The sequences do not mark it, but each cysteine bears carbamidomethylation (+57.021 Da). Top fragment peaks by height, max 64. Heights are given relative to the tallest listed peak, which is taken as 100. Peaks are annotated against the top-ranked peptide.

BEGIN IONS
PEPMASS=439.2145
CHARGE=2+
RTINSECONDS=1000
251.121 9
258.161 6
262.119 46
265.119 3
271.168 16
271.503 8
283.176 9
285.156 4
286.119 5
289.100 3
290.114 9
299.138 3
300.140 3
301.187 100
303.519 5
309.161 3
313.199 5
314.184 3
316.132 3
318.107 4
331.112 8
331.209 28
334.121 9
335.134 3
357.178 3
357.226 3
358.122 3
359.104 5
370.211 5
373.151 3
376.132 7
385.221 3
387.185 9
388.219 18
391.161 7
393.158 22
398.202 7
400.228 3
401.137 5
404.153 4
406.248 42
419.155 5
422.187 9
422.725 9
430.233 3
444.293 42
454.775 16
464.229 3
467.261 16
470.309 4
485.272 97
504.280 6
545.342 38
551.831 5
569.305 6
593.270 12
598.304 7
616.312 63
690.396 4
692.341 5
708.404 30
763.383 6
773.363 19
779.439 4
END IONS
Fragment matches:
mz,ion
301.187,y3
388.219,y4
485.272,y5
616.312,y6
763.383,y7
262.119,b2
393.158,b3
283.176,y3-H2O
370.211,y4-H2O
467.261,y5-H2O
598.304,y6-H2O
376.132,b3-NH3
316.132,MPS internal
Suggested sequence: NFMPSPGK (near certain, 99%)
Chemical formula: C39H60N10O11S | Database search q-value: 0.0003 | Protein: Propionyl-CoA carboxylase, alpha subunit (pccA, Q1DDA2) | Order not shown by the fragments: P6-K8

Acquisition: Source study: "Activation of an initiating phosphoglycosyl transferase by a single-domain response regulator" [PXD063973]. Organism(s): Myxococcus xanthus DK 1622. Sample details: strain: DK1622 background; material: cells. Cleavage enzyme: trypsin. The instrument was Orbitrap Exploris 480, and the fragmentation method was HCD.